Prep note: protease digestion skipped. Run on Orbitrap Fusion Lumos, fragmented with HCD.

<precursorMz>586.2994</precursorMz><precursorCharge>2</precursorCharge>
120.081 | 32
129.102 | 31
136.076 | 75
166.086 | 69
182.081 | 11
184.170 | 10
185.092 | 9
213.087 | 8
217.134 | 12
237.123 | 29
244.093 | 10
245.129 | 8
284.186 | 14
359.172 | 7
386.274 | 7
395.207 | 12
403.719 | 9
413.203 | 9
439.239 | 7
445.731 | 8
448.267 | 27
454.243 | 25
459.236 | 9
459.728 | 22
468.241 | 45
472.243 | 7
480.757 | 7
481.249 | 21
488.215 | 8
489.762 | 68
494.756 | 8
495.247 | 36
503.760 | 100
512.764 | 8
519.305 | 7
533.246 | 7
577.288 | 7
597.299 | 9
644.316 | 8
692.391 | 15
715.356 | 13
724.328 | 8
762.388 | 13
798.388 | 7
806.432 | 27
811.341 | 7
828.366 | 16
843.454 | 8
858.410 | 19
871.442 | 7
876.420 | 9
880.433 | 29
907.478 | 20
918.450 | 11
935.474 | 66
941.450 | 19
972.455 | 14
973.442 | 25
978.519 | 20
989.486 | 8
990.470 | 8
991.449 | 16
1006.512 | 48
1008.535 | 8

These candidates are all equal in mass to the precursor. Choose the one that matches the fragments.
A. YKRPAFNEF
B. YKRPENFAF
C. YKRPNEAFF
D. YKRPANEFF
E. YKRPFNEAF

E; YKRPFNEAF. b and y ions that find a matching peak: 8 for A, 10 for B, 7 for C, 7 for D and 13 for E.

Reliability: secure, 99%
Marked peaks:
ion	m/z
immonium F	120.081
immonium Y	136.076
y1	166.086
PF-CO internal	217.134
y2	237.123
NE internal	244.093
PF internal	245.129
PFN internal	359.172
b6-NH3++	395.207
b6++	403.719
b3	448.267
b7-H2O++	459.236
b7-NH3++	459.728
b7++	468.241
PFNE internal	488.215
b8-H2O++	494.756
b8-NH3++	495.247
b8++	503.760
prec-H2O++	577.288
b5	692.391
y6	724.328
b6	806.432
y7	880.433
a7	907.478
b7-NH3	918.450
b7	935.474
a8	978.519
b8-NH3	989.486
b8	1006.512
y8	1008.535
Probable second peptide in the scan: ETIDRFNNY/2 at m/z 586.27, with y1 182.081, y6 828.366, b7 876.420, y7 941.450, b8 990.470